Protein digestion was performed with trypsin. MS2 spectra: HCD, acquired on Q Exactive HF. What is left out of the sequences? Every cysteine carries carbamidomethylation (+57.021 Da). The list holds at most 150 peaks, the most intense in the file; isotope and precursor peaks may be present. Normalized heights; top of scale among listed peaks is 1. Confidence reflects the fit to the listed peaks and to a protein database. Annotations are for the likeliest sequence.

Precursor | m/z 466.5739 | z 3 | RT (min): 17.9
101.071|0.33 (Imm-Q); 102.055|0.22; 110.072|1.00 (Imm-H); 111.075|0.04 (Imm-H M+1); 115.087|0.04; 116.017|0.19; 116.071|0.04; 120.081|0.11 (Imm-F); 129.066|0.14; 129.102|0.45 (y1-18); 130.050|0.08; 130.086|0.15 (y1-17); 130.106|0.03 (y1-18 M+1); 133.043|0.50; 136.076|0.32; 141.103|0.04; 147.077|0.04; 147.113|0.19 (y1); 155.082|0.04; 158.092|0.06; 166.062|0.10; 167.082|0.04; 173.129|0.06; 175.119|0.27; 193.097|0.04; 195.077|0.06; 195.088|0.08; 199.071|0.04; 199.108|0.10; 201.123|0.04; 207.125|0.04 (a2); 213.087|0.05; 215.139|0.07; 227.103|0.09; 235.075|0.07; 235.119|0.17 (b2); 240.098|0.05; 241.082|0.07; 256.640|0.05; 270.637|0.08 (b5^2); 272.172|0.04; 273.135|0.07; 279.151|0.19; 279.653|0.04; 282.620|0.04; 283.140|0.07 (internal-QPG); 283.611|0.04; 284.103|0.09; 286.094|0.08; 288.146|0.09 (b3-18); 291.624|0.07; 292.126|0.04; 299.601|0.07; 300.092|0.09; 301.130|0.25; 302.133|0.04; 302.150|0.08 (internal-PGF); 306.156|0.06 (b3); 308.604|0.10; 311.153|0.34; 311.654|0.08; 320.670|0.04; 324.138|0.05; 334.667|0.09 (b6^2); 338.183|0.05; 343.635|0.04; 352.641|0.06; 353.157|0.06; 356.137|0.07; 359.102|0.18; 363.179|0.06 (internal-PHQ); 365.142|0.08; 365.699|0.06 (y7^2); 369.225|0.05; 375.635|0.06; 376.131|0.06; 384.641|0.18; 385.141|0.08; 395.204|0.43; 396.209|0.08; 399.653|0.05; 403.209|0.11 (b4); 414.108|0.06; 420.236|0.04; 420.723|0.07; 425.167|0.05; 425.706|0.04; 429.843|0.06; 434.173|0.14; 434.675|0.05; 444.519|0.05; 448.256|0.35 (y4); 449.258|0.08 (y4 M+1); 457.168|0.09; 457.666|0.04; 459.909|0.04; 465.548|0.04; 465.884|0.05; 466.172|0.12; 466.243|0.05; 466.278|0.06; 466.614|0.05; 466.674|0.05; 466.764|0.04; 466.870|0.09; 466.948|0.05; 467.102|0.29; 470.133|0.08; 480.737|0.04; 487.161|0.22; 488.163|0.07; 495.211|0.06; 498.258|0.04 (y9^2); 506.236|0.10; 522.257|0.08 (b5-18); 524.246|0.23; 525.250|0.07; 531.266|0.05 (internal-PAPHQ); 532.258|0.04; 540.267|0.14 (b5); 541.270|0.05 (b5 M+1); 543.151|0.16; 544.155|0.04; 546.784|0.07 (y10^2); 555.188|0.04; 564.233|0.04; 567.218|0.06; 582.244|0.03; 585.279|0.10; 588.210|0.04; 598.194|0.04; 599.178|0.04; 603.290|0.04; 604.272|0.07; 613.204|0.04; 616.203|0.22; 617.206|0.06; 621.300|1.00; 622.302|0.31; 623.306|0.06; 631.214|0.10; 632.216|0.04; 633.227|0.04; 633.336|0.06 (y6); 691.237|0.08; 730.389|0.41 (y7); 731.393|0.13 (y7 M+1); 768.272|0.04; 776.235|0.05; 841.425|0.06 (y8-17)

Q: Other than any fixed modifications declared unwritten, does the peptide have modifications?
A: Negative.

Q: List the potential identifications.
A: HPAPHQPGQPGFK
Match probability: 0.99
Other contenders: -

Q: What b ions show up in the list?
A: b2, b3, b4, b5 and b6.